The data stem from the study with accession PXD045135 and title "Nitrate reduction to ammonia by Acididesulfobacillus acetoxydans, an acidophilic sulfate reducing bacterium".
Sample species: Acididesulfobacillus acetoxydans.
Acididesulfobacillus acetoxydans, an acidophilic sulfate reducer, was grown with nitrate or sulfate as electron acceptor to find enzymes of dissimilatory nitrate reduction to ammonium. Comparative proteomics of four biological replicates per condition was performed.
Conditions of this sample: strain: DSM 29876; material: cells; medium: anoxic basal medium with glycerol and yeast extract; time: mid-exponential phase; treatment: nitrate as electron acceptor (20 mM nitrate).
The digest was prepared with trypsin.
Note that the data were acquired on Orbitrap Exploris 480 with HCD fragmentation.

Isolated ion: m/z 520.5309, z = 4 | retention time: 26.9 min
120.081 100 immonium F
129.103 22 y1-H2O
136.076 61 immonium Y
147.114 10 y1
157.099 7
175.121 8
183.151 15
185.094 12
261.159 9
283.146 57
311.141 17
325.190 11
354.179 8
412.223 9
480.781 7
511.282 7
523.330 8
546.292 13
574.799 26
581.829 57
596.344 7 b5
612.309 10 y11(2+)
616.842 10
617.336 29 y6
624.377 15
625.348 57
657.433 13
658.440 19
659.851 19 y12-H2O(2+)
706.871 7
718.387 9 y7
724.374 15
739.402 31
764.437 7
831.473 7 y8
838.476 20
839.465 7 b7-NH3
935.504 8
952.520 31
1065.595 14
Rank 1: KLPQEFIDNYLTEGGARK
ID confidence: 90%
Next best: none
Modifications: none
Molecular formula: C93H147N25O29
Calculated mass: 2078.0797 Da
Share of listed intensity explained: 35%
Taxon: Acididesulfobacillus acetoxydans
Order taken from the database: K1-E5, F6-I7, D8-Y10, E13-R17
Likely also present: FYSPLNVDTFTKK (3+, m/z 520.61): b2 311.141, y4 523.330, y5 624.377, y6 739.402, y7 838.476, y8 952.520, y9 1065.595